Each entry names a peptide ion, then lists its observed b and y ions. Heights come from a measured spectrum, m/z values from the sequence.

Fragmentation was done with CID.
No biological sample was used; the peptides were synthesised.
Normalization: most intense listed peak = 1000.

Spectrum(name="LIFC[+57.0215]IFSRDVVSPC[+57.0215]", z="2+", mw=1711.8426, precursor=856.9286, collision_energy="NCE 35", ms2={1350.724: (1000, "b11+"), 363.133: (607, "y3+"), 1437.756: (599, "b12+"), 276.101: (324, "y2+"), 1251.655: (243, "b10+"), 462.202: (61, "y4+"), 719.382: (31, "b12++"), 1037.560: (27, "b8+"), 919.430: (20, "y8+"), 1066.499: (20, "y9+"), 1152.587: (15, "b9+"), 676.297: (15, "y6+"), 767.908: (15, "b13++"), 794.427: (14, "b6+"), 832.398: (14, "y7+"), 626.331: (13, "b10++"), 647.359: (10, "b5+"), 561.270: (9, "y5+"), 675.866: (8, "b11++"), 534.274: (6, "b4+"), 670.310: (5, "y11++"), 1179.583: (5, "y10+"), 800.387: (5, "y13++"), 881.459: (4, "b7+"), 576.797: (4, "b9++"), 590.295: (4, "y10++"), 1339.613: (3, "y11+"), 1486.682: (1, "y12+"), 519.284: (1, "b8++"), 533.753: (1, "y9++"), 374.244: (1, "b3+")})

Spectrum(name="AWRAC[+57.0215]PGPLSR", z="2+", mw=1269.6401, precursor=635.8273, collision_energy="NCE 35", ms2={626.362: (1000, "y6+"), 857.430: (507, "y8+"), 786.393: (244, "y7+"), 645.293: (220, "b5+"), 799.367: (211, "b7+"), 1096.536: (195, "b10+"), 414.225: (164, "b3+"), 1009.504: (150, "b9+"), 258.124: (109, "b2+"), 507.269: (107, "y9++"), 485.262: (85, "b4+"), 529.309: (84, "y5+"), 600.309: (71, "y10++"), 472.288: (70, "y4+"), 548.771: (57, "b10++"), 400.187: (52, "b7++"), 505.255: (48, "b9++"), 448.713: (47, "b8++"), 742.345: (40, "b6+"), 262.151: (29, "y2+"), 896.420: (21, "b8+"), 393.700: (17, "y7++"), 375.235: (12, "y3+"), 265.158: (7, "y5++"), 323.150: (5, "b5++"), 1013.531: (3, "y9+")})

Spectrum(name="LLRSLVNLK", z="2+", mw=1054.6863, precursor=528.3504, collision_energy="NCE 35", ms2={796.504: (1000, "b7+"), 909.588: (841, "b8+"), 682.461: (605, "b6+"), 374.240: (236, "y3+"), 473.308: (236, "y4+"), 260.197: (199, "y2+"), 583.393: (184, "b5+"), 673.424: (145, "y6+"), 398.756: (141, "b7++"), 383.277: (135, "b3+"), 455.298: (133, "b8++"), 415.266: (71, "y7++"), 829.525: (70, "y7+"), 470.309: (65, "b4+"), 227.175: (53, "b2+"), 586.392: (35, "y5+"), 341.734: (34, "b6++"), 942.609: (13, "y8+"), 292.200: (7, "b5++"), 337.216: (5, "y6++"), 237.158: (2, "y4++")})

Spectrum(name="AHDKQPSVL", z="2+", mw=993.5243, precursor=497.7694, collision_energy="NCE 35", ms2={432.222: (1000, "b8++"), 786.436: (450, "y7+"), 209.103: (290, "b2+"), 415.255: (269, "y4+"), 462.251: (250, "y8++"), 580.284: (159, "b5+"), 382.688: (101, "b7++"), 671.409: (95, "y6+"), 324.130: (78, "b3+"), 764.369: (54, "b7+"), 231.170: (44, "y2+"), 452.225: (36, "b4+"), 863.437: (28, "b8+"), 543.314: (20, "y5+"), 677.337: (11, "b6+"), 339.172: (10, "b6++"), 318.202: (6, "y3+"), 393.721: (2, "y7++"), 336.208: (1, "y6++"), 923.495: (1, "y8+")})

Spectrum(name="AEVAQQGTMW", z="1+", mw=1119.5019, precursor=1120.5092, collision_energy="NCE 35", ms2={916.419: (1000, "b9+"), 750.324: (208, "y6+"), 785.379: (206, "b8+"), 622.265: (173, "y5+"), 627.310: (145, "b6+"), 821.361: (101, "y7+"), 920.429: (80, "y8+"), 684.331: (61, "b7+"), 499.251: (37, "b5+"), 494.207: (12, "y4+"), 1049.472: (8, "y9+"), 437.185: (6, "y3+"), 336.138: (6, "y2+"), 371.193: (5, "b4+")})

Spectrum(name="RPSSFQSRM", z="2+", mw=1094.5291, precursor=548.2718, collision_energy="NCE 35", ms2={473.746: (1000, "b8++"), 939.435: (811, "y8+"), 703.352: (429, "b6+"), 470.221: (216, "y8++"), 842.383: (215, "y7+"), 790.384: (198, "b7+"), 575.294: (183, "b5+"), 254.161: (172, "b2+"), 521.250: (147, "y4+"), 668.318: (129, "y5+"), 755.350: (128, "y6+"), 428.225: (102, "b4+"), 341.193: (73, "b3+"), 393.191: (51, "y3+"), 395.696: (49, "b7++"), 378.179: (33, "y6++"), 352.180: (32, "b6++"), 306.159: (27, "y2+"), 288.150: (8, "b5++"), 421.695: (8, "y7++"), 946.485: (7, "b8+"), 334.663: (6, "y5++"), 261.129: (5, "y4++")})

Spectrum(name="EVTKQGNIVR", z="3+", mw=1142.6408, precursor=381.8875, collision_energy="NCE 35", ms2={458.261: (1000, "b4+"), 458.272: (1000, "y8++"), 407.748: (753, "y7++"), 343.701: (715, "y6++"), 274.187: (703, "y2+"), 387.271: (321, "y3+"), 279.672: (136, "y5++"), 501.314: (111, "y4+"), 251.161: (90, "y4++"), 175.119: (66, "y1+"), 558.336: (66, "y5+"), 194.139: (47, "y3++"), 229.118: (23, "b2+"), 137.597: (8, "y2++"), 322.174: (7, "b6++"), 435.738: (6, "b8++"), 507.806: (5, "y9++"), 485.272: (4, "b9++"), 686.394: (4, "y6+"), 330.166: (2, "b3+"), 643.341: (1, "b6+"), 586.320: (1, "b5+"), 379.196: (1, "b7++")})

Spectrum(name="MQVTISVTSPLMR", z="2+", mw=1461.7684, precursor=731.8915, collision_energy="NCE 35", ms2={890.476: (1000, "y8+"), 704.376: (721, "y6+"), 603.328: (467, "y5+"), 516.296: (380, "y4+"), 1104.608: (284, "y10+"), 803.444: (245, "y7+"), 1203.677: (224, "y11+"), 573.307: (192, "b5+"), 1003.560: (181, "y9+"), 260.106: (96, "b2+"), 359.175: (88, "b3+"), 860.455: (88, "b8+"), 660.339: (78, "b6+"), 759.407: (77, "b7+"), 947.487: (76, "b9+"), 460.222: (70, "b4+"), 666.371: (28, "y12++"), 602.342: (18, "y11++"), 1288.664: (18, "b12+"), 552.808: (10, "y10++"), 1157.623: (9, "b11+"), 306.159: (9, "y2+"), 502.284: (5, "y9++"), 402.226: (4, "y7++"), 419.243: (4, "y3+"), 1331.735: (3, "y12+"), 1044.539: (2, "b10+")})

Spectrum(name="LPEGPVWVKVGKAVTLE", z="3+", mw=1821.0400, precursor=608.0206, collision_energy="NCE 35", ms2={806.459: (1000, "y15++"), 854.985: (357, "y16++"), 741.938: (286, "y14++"), 781.459: (238, "b15++"), 816.483: (153, "y8+"), 717.414: (144, "y7+"), 838.001: (142, "b16++"), 553.324: (101, "b10++"), 878.477: (98, "b8+"), 730.935: (66, "b14++"), 779.409: (65, "b7+"), 713.427: (63, "y13++"), 472.792: (61, "y9++"), 944.578: (54, "y9+"), 593.329: (49, "b6+"), 211.144: (46, "b2+"), 522.327: (39, "y10++"), 615.366: (36, "y11++"), 340.187: (36, "b3+"), 261.145: (30, "y2+"), 645.882: (26, "b12++"), 681.401: (25, "b13++"), 1006.572: (23, "b9+"), 362.192: (21, "y3+"), 660.393: (19, "y6+"), 581.835: (18, "b11++"), 397.208: (17, "b4+"), 408.745: (16, "y8++"), 1043.646: (12, "y10+"), 532.298: (10, "y5+"), 461.261: (8, "y4+"), 1229.725: (6, "y11+"), 664.900: (6, "y12++"), 503.790: (5, "b9++"), 494.261: (4, "b5+"), 1105.641: (3, "b10+"), 1162.662: (1, "b11+"), 1328.794: (1, "y12+"), 1425.846: (1, "y13+"), 359.211: (1, "y7++"), 1290.757: (1, "b12+"), 1361.794: (1, "b13+")})

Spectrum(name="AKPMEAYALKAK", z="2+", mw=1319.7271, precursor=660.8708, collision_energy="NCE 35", ms2={561.305: (1000, "y10++"), 1121.602: (484, "y10+"), 893.509: (58, "y8+"), 764.466: (53, "y7+"), 975.497: (45, "b9+"), 552.299: (43, "b10++"), 1103.592: (40, "b10+"), 693.429: (33, "y6+"), 628.312: (28, "b6+"), 625.352: (27, "y11++"), 200.139: (27, "b2+"), 587.818: (25, "b11++"), 530.366: (24, "y5+"), 1024.550: (23, "y9+"), 1174.629: (20, "b11+"), 346.245: (13, "y3+"), 459.329: (13, "y4+"), 557.275: (12, "b5+"), 791.376: (11, "b7+"), 862.413: (10, "b8+"), 218.150: (10, "y2+"), 488.252: (8, "b9++"), 512.778: (7, "y9++"), 428.233: (3, "b4+"), 347.218: (2, "y6++"), 297.192: (2, "b3+"), 447.258: (2, "y8++"), 396.191: (1, "b7++")})

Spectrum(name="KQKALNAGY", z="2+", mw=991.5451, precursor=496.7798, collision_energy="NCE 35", ms2={406.243: (1000, "b8++"), 864.457: (682, "y8+"), 182.081: (564, "y1+"), 239.103: (422, "y2+"), 569.377: (350, "b5+"), 310.140: (335, "y3+"), 736.399: (330, "y7+"), 683.420: (299, "b6+"), 424.183: (297, "y4+"), 811.478: (253, "b8+"), 456.293: (216, "b4+"), 754.457: (210, "b7+"), 342.214: (187, "b6++"), 377.732: (133, "b7++"), 385.256: (130, "b3+"), 537.267: (126, "y5+"), 608.304: (122, "y6+"), 257.161: (116, "b2+"), 432.732: (103, "y8++"), 368.703: (74, "y7++"), 285.192: (29, "b5++"), 228.650: (4, "b4++")})

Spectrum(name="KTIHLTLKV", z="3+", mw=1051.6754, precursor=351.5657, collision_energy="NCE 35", ms2={462.797: (1000, "y8++"), 468.305: (788, "b8++"), 460.313: (510, "y4+"), 287.202: (296, "y5++"), 480.293: (247, "b4+"), 297.192: (141, "b5++"), 240.650: (121, "b4++"), 573.397: (117, "y5+"), 412.274: (98, "y7++"), 359.265: (96, "y3+"), 343.234: (84, "b3+"), 118.086: (78, "y1+"), 355.732: (60, "y6++"), 404.258: (46, "b7++"), 246.181: (39, "y2+"), 710.456: (23, "y6+"), 593.377: (21, "b5+"), 807.509: (10, "b7+"), 230.660: (8, "y4++"), 694.425: (8, "b6+"), 230.150: (3, "b2+"), 180.136: (2, "y3++"), 123.594: (2, "y2++"), 347.716: (2, "b6++")})

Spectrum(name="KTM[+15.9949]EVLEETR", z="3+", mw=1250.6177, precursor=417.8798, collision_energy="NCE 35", ms2={534.252: (1000, "y4+"), 605.296: (744, "b5+"), 359.694: (548, "b6++"), 405.209: (502, "y3+"), 303.152: (379, "b5++"), 324.172: (357, "y5++"), 647.336: (326, "y5+"), 718.380: (226, "b6+"), 424.215: (216, "b7++"), 175.119: (180, "y1+"), 267.630: (179, "y4++"), 562.269: (137, "y9++"), 506.228: (131, "b4+"), 276.167: (112, "y2+"), 488.736: (109, "b8++"), 539.260: (70, "b9++"), 377.185: (34, "b3+"), 373.706: (32, "y6++"), 438.227: (31, "y7++"), 847.423: (18, "b7+"), 253.618: (15, "b4++"), 203.108: (13, "y3++"), 230.150: (9, "b2+"), 189.096: (4, "b3++"), 746.404: (1, "y6+"), 976.466: (1, "b8+"), 875.447: (1, "y7+")})

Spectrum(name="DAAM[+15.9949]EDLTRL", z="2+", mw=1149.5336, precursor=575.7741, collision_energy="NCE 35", ms2={510.227: (1000, "b9++"), 482.742: (328, "y8++"), 746.404: (233, "y6+"), 389.251: (144, "y3+"), 617.362: (131, "y5+"), 288.203: (110, "y2+"), 893.440: (100, "y7+"), 447.223: (98, "y7++"), 405.144: (85, "b4+"), 762.297: (83, "b7+"), 502.335: (73, "y4+"), 863.345: (70, "b8+"), 258.108: (62, "b3+"), 534.186: (51, "b5+"), 964.477: (42, "y8+"), 649.213: (37, "b6+"), 187.071: (28, "b2+"), 1019.446: (27, "b9+"), 518.261: (14, "y9++"), 309.184: (3, "y5++")})